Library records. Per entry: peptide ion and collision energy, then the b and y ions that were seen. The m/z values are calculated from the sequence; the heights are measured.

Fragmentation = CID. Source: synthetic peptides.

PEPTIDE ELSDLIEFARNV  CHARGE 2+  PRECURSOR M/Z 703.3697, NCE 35
232.13; 100 "y2+"
243.13; 40 "b2+"
330.17; 40 "b3+"
388.23; 380 "y3+"
424.73; 80 "y7++"
445.19; 80 "b4+"
459.27; 520 "y4+"
558.28; 360 "b5+"
582.31; 140 "y10++"
587.81; 280 "b10++"
606.34; 520 "y5+"
638.85; 880 "y11++"
644.83; 600 "b11++"
671.36; 920 "b6+"
735.38; 1000 "y6+"
800.40; 240 "b7+"
848.46; 560 "y7+"
947.47; 200 "b8+"
961.55; 100 "y8+"
1018.51; 260 "b9+"
1076.57; 60 "y9+"
1163.61; 180 "y10+"
1174.61; 620 "b10+"

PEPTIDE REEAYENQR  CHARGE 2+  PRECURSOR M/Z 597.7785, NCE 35
175.12; 167 "y1+"
243.62; 167 "b4++"
286.15; 167 "b2+"
303.18; 167 "y2+"
355.17; 83 "y5++"
389.67; 250 "b6++"
415.19; 250 "b3+"
417.22; 750 "y3+"
446.69; 167 "b7++"
455.21; 83 "y7++"
486.23; 333 "b4+"
510.72; 167 "b8++"
519.73; 417 "y8++"
546.26; 250 "y4+"
649.29; 333 "b5+"
709.33; 167 "y5+"
778.34; 1000 "b6+"
780.36; 667 "y6+"
892.38; 333 "b7+"
909.41; 250 "y7+"
1020.44; 250 "b8+"
1038.45; 333 "y8+"

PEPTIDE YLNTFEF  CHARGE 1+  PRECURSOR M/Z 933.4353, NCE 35
277.15; 102 "b2+"
391.20; 125 "b3+"
492.25; 330 "b4+"
543.24; 57 "y4+"
639.31; 830 "b5+"
657.29; 318 "y5+"
768.36; 1000 "b6+"
770.37; 23 "y6+"